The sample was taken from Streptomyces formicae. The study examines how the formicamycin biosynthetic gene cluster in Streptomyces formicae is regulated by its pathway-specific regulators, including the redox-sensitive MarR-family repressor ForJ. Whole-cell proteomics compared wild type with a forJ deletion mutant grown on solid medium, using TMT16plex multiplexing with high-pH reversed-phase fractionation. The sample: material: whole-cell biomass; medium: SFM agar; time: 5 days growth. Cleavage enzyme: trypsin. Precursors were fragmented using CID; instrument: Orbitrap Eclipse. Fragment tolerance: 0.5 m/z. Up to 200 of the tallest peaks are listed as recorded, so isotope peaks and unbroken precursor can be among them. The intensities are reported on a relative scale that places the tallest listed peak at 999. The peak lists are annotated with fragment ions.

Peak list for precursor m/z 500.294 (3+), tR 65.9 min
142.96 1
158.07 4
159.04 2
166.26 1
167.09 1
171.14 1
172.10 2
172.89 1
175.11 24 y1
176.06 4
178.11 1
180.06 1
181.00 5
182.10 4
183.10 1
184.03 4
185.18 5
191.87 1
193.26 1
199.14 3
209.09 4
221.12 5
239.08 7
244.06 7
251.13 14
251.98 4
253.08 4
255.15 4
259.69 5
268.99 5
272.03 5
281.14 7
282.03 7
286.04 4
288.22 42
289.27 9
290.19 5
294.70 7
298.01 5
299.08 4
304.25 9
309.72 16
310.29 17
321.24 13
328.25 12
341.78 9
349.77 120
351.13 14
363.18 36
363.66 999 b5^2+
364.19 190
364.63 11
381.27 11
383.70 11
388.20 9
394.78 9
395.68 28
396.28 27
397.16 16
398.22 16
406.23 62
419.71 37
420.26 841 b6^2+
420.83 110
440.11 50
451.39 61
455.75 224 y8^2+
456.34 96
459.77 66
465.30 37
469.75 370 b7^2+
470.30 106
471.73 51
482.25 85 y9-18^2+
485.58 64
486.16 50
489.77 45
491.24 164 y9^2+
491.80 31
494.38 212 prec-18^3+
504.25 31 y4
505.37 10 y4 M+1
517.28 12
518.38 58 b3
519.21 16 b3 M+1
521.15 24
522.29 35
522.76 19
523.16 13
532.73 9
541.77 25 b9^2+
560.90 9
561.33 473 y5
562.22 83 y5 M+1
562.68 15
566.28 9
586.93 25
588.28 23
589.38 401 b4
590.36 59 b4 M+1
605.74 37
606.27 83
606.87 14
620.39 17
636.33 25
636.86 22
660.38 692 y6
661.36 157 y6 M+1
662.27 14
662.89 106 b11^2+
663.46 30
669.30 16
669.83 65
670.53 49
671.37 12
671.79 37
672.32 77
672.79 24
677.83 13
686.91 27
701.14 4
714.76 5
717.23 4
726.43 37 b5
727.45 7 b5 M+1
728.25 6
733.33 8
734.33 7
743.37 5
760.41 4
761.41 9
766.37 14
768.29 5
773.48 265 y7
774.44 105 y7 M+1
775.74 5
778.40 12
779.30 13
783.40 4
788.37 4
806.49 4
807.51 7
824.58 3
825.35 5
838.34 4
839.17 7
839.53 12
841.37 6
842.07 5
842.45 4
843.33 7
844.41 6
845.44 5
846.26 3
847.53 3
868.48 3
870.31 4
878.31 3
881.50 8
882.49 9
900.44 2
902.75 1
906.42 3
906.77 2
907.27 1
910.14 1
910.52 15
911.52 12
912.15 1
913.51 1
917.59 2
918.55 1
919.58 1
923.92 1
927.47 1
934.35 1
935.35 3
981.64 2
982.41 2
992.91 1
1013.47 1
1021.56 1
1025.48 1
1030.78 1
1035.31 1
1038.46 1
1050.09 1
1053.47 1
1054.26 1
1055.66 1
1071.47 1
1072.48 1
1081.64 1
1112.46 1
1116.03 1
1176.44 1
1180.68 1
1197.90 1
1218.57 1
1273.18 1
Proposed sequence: (tmtpro)-GGVAHLVGSLER
ID confidence: secure
Chemical formula: C59[13C]7H112N18[15N]2O19; Calculated mass: 1497.8588 Da; Observed mass: 1497.860 Da; Order not shown by the fragments: G1-V3, L10-E11